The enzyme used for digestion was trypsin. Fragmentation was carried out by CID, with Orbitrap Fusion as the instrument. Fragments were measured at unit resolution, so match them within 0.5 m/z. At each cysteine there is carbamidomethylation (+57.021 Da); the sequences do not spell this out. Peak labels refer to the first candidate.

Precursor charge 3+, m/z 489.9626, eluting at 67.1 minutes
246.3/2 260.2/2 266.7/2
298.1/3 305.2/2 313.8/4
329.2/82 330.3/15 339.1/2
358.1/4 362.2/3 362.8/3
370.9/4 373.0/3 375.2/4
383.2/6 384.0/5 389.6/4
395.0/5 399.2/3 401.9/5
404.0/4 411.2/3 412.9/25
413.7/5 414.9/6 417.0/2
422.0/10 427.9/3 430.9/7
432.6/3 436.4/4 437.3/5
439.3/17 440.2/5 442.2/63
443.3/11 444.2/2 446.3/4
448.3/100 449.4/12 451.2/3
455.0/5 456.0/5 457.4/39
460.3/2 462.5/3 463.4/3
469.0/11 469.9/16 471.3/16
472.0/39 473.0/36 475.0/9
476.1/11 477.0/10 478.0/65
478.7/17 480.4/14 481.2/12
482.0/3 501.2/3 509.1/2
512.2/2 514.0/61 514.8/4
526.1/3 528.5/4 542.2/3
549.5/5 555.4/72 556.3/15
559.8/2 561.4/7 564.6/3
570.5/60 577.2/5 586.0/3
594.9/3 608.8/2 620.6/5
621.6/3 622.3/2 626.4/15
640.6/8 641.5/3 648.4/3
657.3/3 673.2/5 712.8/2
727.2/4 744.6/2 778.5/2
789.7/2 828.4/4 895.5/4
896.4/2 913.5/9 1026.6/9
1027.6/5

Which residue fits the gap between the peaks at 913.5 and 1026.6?
The two peaks differ by 113.1; this matches leucine or isoleucine (L/I), residue mass 113.1.

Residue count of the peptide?
Residue count: 14.

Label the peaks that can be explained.
448.3 → b9-H2O^2
329.2 → y3
555.4 → y5
442.2 → y4
514.0 → b10^2
570.5 → b11^2
457.4 → b9^2
412.9 → b8-H2O^2
471.3 → y9^2
626.4 → y6
556.3 → y5 iso1
443.3 → y4 iso1
422.0 → b8^2
913.5 → b9
1026.6 → b10
1027.6 → b10 iso1
828.4 → y8

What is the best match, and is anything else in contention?
QADIVITTALIPGR
Estimated confidence: very high, 99%
Other contenders: -

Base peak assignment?
Assignment for m/z 448.3: b9-H2O^2, i.e. the first 9 residues (QADIVITTA), charge 2+ after loss of water.